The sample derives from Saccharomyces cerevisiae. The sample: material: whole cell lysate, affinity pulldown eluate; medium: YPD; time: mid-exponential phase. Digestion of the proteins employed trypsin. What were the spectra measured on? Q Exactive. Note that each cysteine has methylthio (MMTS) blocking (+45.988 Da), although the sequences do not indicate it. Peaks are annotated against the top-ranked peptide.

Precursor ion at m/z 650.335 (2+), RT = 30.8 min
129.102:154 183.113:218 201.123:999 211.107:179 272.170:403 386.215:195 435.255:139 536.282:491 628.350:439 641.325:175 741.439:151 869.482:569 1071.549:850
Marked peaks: 272.170 (y2) | 386.215 (y3) | 628.350 (y5) | 741.439 (y6) | 869.482 (y8) | 435.255 (y8 2+) | 1071.549 (y10) | 536.282 (y10 2+) | 211.107 (b2-H2O) | 201.123 (a2) | 641.325 (precursor-H2O 2+)
Plausible peptides:
* EVSDGAINKNPR	99%
PTMs: none | Chemical formula: C53H90N18O20 | Cleavages seen: 6 of 11 | Protein: Protein SSH4 (SSH4, P32343) | Species: Saccharomyces cerevisiae | Precursor neutral mass: 1298.655 Da